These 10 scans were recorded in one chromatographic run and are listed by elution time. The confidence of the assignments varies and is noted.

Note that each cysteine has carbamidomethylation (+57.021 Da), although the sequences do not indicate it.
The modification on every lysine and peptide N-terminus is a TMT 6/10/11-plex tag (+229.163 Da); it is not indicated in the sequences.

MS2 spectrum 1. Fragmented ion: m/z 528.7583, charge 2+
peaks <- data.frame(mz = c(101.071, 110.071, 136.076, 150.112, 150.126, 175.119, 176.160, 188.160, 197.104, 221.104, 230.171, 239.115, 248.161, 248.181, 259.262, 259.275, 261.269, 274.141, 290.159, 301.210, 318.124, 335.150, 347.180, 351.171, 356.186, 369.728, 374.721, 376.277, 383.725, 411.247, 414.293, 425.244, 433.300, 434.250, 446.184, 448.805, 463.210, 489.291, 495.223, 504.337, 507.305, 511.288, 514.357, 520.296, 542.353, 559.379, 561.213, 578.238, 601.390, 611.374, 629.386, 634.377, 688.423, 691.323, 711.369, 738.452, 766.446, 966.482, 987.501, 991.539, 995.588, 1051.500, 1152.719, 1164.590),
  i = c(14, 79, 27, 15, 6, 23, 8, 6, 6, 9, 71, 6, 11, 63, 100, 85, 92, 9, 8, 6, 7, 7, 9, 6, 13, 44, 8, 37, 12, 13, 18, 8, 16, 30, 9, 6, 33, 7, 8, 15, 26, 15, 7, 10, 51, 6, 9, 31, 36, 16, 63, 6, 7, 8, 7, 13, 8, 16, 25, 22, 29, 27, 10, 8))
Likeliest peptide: no peptide assigned

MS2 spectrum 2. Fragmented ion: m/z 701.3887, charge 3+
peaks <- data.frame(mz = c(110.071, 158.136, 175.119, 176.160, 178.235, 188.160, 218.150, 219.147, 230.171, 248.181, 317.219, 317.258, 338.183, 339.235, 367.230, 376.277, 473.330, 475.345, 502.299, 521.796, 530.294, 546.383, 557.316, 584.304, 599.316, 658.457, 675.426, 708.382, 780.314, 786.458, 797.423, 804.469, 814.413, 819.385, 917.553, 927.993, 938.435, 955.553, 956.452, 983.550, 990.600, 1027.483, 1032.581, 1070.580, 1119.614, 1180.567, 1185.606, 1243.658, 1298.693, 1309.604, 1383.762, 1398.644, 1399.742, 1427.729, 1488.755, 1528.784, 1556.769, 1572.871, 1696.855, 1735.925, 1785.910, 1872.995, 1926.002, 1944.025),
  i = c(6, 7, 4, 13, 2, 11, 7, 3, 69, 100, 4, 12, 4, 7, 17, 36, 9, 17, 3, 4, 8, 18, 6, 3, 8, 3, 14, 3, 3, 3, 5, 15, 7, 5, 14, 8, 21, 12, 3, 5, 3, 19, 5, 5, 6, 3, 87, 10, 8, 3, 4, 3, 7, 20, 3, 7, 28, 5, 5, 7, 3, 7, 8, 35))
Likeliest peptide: no reliable match

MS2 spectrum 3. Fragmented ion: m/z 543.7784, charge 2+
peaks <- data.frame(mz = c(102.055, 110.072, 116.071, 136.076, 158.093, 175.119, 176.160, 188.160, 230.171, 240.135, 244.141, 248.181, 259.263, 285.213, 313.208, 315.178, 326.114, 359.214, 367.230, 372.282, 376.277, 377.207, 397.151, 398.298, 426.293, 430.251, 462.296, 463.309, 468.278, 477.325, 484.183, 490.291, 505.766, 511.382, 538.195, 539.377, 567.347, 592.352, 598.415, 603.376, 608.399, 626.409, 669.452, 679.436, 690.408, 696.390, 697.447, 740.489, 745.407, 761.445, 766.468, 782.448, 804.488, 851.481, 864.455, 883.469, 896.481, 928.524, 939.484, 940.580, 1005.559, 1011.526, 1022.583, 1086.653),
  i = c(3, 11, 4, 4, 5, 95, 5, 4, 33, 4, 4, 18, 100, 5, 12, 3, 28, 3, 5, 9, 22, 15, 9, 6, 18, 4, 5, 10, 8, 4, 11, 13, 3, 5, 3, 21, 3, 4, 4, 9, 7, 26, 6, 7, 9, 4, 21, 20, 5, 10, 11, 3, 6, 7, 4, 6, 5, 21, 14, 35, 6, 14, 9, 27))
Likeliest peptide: unassigned

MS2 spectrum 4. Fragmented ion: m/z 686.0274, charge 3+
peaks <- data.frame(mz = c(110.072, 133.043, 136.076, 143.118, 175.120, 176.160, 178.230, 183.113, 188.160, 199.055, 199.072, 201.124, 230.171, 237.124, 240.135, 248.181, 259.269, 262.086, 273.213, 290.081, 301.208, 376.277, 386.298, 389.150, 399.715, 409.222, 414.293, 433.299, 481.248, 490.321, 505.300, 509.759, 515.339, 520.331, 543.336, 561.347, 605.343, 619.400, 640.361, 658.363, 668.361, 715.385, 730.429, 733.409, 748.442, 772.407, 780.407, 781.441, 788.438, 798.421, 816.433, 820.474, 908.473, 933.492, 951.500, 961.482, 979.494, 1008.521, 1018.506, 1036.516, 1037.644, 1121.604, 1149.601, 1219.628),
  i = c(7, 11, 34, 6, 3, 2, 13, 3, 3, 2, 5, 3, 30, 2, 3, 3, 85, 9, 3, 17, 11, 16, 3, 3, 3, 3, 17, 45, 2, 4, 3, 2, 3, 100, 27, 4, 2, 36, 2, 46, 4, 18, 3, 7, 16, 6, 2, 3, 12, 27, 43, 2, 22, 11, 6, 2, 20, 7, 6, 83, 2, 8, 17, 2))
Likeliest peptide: AIENGTYGICEVSGK (prob. 90%)
PTMs: only the fixed ones | Theoretical neutral mass: 2055.0712 Da | Error: -5.3 ppm | Protein: Uncharacterized protein YteA (yteA, P42408)
Peak identities: {"imm C(cam)": 133.043, "imm Y": 136.076, "cleaved tag": 230.171, "int CE-CO": 262.086, "a(1)": 273.213, "int CE": 290.081, "b(1)": 301.208, "y(1)": 376.277, "a(2)": 386.298, "int CEV": 389.150, "b(2)": 414.293, "y(2)": 433.299, "a(3)": 515.339, "y(3)": 520.331, "b(3)": 543.336, "y(4)": 619.400, "y(5)-H2O": 730.429, "y(5)": 748.442, "b(6)-NH3": 798.421, "y(6)": 908.473, "b(7)-NH3": 961.482, "b(8)-NH3": 1018.506}

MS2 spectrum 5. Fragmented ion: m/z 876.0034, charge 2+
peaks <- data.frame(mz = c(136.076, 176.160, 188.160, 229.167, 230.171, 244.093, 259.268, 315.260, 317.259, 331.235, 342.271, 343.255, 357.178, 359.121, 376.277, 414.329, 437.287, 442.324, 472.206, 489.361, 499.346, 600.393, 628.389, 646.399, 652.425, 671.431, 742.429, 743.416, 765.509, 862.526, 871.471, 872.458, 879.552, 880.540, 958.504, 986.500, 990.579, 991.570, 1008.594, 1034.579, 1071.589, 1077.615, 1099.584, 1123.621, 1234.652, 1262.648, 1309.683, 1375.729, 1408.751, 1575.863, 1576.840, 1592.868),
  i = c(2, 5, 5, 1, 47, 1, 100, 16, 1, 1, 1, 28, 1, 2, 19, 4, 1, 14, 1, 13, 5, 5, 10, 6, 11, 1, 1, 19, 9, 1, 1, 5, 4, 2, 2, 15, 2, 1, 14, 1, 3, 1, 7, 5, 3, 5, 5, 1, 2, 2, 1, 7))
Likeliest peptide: none found

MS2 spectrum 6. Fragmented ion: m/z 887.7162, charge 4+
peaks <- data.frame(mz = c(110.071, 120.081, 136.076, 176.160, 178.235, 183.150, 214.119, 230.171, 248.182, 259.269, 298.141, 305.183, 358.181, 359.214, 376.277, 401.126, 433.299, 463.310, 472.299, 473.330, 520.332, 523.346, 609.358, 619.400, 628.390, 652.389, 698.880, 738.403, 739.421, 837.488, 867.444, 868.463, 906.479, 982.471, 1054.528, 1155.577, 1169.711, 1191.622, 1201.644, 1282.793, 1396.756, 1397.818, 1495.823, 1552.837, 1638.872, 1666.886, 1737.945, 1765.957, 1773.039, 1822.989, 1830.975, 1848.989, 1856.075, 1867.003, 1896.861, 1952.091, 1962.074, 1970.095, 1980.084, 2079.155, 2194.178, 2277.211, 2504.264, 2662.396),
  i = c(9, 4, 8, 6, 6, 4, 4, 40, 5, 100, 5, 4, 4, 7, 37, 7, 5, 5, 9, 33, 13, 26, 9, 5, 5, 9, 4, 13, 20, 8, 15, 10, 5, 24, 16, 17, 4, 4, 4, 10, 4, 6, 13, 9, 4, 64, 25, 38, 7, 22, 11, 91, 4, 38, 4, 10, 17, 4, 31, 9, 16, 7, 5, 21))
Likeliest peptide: EIHEENGKVGNVTLVDTVTGEESEFK (prob. 90%)
PTMs: only the fixed ones | Theoretical neutral mass: 3546.8662 Da | Error: -8.6 ppm | Protein: Thioredoxin reductase (trxB, P80880)
Peak identities: {"imm H": 110.071, "imm F": 120.081, "cleaved tag": 230.171, "b(3)++": 305.183, "b(1)": 359.214, "y(1)": 376.277, "b(2)": 472.299, "y(2)": 523.346, "b(3)": 609.358, "y(3)": 652.389, "b(4)": 738.403, "y(4)": 739.421, "b(5)": 867.444, "y(5)": 868.463, "y(7)": 1054.528, "y(8)": 1155.577, "y(22)-H2O++": 1396.756, "b(13)-NH3": 1848.989, "b(14)-NH3": 1962.074, "b(17)-NH3": 2277.211}

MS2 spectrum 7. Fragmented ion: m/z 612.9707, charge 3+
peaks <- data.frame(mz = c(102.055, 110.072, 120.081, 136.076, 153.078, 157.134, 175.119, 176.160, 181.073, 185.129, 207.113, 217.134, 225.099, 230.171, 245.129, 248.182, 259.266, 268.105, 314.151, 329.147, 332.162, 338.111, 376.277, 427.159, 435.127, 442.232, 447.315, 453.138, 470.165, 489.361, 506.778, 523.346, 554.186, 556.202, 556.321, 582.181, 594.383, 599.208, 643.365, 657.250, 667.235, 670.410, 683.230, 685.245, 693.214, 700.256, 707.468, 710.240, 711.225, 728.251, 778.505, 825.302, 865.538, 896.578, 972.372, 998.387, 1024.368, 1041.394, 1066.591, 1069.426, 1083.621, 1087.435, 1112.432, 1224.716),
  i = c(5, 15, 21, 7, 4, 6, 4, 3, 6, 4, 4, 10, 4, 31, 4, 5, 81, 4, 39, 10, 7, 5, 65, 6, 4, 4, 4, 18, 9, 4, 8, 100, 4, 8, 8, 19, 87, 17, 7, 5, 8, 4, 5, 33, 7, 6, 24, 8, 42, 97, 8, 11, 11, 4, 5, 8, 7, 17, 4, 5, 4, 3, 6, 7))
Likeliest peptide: unassigned

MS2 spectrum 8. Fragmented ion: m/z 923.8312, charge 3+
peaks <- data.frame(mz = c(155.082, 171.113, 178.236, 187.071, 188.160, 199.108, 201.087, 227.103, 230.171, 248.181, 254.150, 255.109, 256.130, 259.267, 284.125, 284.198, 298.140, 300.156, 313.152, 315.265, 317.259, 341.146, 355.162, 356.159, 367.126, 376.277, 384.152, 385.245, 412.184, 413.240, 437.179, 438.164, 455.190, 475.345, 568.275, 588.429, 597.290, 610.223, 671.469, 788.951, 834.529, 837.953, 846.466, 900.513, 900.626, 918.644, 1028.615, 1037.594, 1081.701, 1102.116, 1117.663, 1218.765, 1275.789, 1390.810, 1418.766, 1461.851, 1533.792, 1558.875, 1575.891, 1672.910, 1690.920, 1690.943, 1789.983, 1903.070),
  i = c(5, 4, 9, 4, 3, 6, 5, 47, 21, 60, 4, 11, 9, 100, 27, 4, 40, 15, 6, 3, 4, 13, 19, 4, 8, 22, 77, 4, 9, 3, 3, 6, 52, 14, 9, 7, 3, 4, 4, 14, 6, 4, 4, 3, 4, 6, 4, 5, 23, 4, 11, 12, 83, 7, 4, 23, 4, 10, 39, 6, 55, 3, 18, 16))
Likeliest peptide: no reliable match

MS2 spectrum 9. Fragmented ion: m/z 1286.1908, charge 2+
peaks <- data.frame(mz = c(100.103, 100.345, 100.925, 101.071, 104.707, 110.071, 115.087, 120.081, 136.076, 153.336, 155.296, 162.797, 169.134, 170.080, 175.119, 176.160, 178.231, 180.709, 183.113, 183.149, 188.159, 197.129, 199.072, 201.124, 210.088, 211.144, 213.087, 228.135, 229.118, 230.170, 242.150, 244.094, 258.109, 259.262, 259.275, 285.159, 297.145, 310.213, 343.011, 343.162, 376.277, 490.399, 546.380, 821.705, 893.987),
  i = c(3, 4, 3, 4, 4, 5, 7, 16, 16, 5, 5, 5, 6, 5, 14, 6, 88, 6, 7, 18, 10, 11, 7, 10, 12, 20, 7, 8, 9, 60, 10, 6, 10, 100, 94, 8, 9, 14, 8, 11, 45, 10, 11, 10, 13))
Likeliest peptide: none found

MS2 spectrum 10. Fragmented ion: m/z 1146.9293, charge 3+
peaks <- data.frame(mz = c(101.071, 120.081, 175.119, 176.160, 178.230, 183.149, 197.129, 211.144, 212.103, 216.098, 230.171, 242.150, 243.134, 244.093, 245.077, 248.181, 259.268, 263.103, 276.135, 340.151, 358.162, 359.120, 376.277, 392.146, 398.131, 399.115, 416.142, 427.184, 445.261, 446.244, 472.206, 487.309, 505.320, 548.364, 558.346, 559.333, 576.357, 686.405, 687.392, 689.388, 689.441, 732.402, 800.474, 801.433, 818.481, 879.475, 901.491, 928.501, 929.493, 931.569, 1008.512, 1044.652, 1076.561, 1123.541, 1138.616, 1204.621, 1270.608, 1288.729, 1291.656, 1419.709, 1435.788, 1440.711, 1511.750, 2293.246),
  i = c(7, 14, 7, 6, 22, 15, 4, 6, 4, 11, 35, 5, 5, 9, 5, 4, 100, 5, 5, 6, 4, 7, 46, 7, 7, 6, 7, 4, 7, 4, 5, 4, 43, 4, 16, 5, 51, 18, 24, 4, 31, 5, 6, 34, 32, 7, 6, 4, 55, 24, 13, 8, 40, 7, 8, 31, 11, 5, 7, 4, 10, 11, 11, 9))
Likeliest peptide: unassigned

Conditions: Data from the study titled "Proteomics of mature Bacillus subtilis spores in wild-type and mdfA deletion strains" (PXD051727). Sample organism: Bacillus subtilis PY79. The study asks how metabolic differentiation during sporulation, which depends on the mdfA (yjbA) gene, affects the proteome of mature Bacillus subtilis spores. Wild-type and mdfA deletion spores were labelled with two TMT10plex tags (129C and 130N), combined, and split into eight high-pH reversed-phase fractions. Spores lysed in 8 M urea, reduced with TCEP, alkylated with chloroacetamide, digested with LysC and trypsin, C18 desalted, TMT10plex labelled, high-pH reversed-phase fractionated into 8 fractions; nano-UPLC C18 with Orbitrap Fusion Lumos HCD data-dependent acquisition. The sample: strain: PY79; material: mature spores; extract: high pH reversed-phase peptide fraction; fraction: 3. Protease used: trypsin.